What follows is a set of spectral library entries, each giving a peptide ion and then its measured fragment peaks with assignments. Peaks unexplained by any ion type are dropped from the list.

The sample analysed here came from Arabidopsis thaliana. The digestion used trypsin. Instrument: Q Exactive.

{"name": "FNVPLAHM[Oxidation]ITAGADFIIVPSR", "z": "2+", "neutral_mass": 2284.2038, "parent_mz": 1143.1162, "peaks": {"359.204": [139, "y(3)"], "419.240": [28, "internal PLAH"], "566.278": [23, "internal PLAHM[Oxidation]"], "571.356": [45, "y(5)"], "614.365": [24, "a(6)"], "642.366": [48, "b(6)"], "684.443": [17, "y(6)"], "762.400": [17, "b(7)-NH3"], "779.422": [106, "b(7)"], "790.439": [95, "y(15)-CH4SO 2+"], "822.438": [87, "y(15) 2+"], "831.512": [167, "y(7)"], "857.950": [34, "b(16) 2+"], "862.463": [41, "b(8)-CH4SO"], "926.459": [51, "b(8)"], "931.024": [326, "y(18)-CH4SO 2+"], "946.535": [38, "y(8)"], "954.019": [17, "y(18)-H2O 2+"], "963.024": [431, "y(18) 2+"], "1012.554": [76, "b(19) 2+"], "1017.584": [40, "y(9)"], "1021.522": [20, "b(9)-H2O"], "1039.545": [38, "b(9)"], "1074.600": [218, "y(10)"], "1111.115": [999, "p-CH4SO 2+"], "1122.585": [14, "b(10)-H2O"], "1145.642": [181, "y(11)"], "1246.687": [418, "y(12)"], "1359.772": [412, "y(13)"], "1390.718": [48, "b(14)-CH4SO"], "1442.807": [497, "y(14)-CH4SO"], "1454.721": [56, "b(14)"], "1506.807": [194, "y(14)"], "1579.870": [440, "y(15)-CH4SO"], "1643.866": [231, "y(15)"], "1650.899": [233, "y(16)-CH4SO"], "1763.967": [183, "b(17)-CH4SO"], "1827.968": [139, "b(17)"], "1861.041": [361, "y(18)-CH4SO"]}}
ID confidence: almost certain

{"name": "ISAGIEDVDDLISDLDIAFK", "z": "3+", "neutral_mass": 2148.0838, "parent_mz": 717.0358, "peaks": {"344.149": [75, "internal EDV"], "365.218": [141, "y(3)"], "431.175": [102, "internal SDLD"], "442.263": [57, "b(5)"], "478.307": [72, "y(4)"], "593.330": [109, "y(5)"], "686.337": [103, "b(7)"], "706.415": [63, "y(6)"], "785.403": [51, "b(8)"], "821.443": [228, "y(7)"], "900.449": [62, "b(9)"], "908.476": [999, "y(8)"], "997.437": [67, "b(10)-H2O"], "1015.460": [428, "b(10)"], "1021.563": [255, "y(9)"], "1128.559": [83, "b(11)"]}}
ID confidence: almost certain